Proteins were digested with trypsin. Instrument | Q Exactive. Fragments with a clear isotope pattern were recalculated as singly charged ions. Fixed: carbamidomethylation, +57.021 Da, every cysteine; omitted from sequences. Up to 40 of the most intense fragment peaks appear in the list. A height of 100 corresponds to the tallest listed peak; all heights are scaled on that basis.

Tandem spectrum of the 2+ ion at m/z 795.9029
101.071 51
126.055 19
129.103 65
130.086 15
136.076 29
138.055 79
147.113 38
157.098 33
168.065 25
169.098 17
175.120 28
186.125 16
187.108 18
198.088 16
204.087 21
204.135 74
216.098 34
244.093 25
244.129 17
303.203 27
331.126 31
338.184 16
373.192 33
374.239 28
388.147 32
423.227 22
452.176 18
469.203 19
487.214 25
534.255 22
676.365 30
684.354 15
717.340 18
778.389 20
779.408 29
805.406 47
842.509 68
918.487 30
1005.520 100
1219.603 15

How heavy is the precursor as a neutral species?
Applying (m/z − 1.00728) × 2 yields 1589.791 Da.

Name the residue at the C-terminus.
Lysine, K.

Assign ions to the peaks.
147.113 (y1) | 204.135 (y2) | 303.203 (y3) | 374.239 (y4) | 676.365 (y7) | 805.406 (y8) | 918.487 (y9) | 1005.520 (y10) | 1219.603 (y12) | 157.098 (b2) | 244.129 (b3) | 487.214 (b5) | 130.086 (y1-17) | 186.125 (y2-18) | 187.108 (y2-17) | 469.203 (b5-18) | 129.103 (a2) | 198.088 (internal SQ-18) | 216.098 (internal SQ) | 244.093 (internal QD) | 331.126 (internal SQD) | 388.147 (internal GSQD) | 101.071 (Imm-Q)

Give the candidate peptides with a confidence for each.
#1 VGSQDVSLESSQAVGK 99%

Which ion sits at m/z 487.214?
The identity of the m/z 487.214 peak is b5: the first 5 residues (VGSQD), charge 1+.

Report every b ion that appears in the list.
b2, b3 and b5.

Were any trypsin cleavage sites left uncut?
Missed cleavages: none.

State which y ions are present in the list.
y1, y2, y3, y4, y7, y8, y9, y10 and y12.